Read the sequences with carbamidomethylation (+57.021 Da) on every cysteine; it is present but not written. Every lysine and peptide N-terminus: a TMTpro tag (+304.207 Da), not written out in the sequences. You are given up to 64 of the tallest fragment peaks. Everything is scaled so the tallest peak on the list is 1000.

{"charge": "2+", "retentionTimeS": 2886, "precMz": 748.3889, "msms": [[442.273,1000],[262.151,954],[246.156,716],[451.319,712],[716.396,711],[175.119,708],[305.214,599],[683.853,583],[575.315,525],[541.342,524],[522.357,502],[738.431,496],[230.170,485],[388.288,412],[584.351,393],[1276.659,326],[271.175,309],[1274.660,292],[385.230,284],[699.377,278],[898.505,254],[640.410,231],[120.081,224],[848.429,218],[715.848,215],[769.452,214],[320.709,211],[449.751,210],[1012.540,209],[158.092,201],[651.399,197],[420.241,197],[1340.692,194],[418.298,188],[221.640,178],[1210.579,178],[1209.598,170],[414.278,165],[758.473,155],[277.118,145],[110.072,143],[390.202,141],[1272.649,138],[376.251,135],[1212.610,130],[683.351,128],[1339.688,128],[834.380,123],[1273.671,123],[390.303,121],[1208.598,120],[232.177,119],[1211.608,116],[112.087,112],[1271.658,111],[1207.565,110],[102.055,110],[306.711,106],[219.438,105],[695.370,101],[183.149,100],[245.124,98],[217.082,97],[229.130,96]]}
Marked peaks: 175.119 = y1, 420.241 = b1, 848.429 = b5, 1208.598 = b8, 158.092 = y1-NH3, 271.175 = y2-NH3, 584.351 = y5-CH4SO, 699.377 = y6-CH4SO, 1012.540 = y9-CH4SO, 716.396 = precursor-CH4SO²⁺, 112.087 = imm R-NH3, 305.214 = tag ion, 1209.598 = b8 M+1
Proposed peptide: DVVDDM(ox)VNIR
How sure: 90%
Modified residues: oxidation on M6; Elemental formula: C56[13C]7H107N15[15N]2O22S; Theoretical neutral mass: 1494.7673 Da; Intensity explained: 24%; Bonds covered: 4 of 9; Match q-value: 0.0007; Measured neutral mass: 1494.763 Da
Another precursor seems to contribute: HVVEEPLKDEQENVSEAK (4+, m/z 748.92): 451.319 = y1, 522.357 = y2, 541.342 = b2, 640.410 = b3, 651.399 = y3, 738.431 = y4, 769.452 = b4

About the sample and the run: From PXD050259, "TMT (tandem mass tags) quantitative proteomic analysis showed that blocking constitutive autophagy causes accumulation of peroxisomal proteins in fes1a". The analysed material came from Arabidopsis thaliana. Recorded for this sample: material: seedlings; medium: MS solid medium. The proteins had been digested by trypsin. MS instrument: Q Exactive HF | fragmentation: HCD.